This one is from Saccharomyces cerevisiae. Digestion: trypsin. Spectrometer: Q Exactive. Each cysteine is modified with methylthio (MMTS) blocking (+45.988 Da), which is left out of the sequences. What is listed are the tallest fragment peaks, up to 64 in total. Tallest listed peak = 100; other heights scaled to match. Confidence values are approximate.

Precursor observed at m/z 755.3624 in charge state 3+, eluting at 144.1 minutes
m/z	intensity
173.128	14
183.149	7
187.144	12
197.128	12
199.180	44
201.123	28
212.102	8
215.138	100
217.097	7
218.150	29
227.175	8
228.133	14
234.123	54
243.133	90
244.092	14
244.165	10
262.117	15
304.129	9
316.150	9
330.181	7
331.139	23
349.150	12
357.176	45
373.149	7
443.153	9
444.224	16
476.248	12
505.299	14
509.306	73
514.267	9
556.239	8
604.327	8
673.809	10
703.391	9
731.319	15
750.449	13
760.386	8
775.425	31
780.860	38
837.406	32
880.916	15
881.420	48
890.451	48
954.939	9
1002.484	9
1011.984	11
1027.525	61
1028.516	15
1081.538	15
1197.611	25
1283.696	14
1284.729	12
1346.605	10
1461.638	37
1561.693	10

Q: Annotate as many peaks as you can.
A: y2+ +AK (218.15), y5+ +SSL (505.30), y9+ (775.43), y10+ +D (890.45), y11+ +H (1027.53), y11++ (514.27), y13+ +GL (1197.61), y14+ +C (1346.61), y14++ (673.81), y15+ +D (1461.64), y15++ (731.32), y16++ +V (780.86), y17++ +I (837.41), y18++ +S (880.92), b2+ +LE (243.13), b3+ +N (357.18), y2-NH3+ (201.12), y20-H2O++ (1002.48), a2+ (215.14), int NF-CO (234.12), int EN (244.09), int NF (262.12), int NFS-H2O (331.14), int NFS (349.15)

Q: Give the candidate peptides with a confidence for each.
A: LENFSIVDCGLHDGGGVSSLAK
Match confidence: 99%

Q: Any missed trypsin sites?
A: No missed cleavages.

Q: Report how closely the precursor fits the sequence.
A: The calculated m/z equals 755.3610; accordingly, the error equals +1.8 ppm.

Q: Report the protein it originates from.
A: Ubiquitin fusion degradation protein 4 (UFD4, P33202), residues 809 to 830.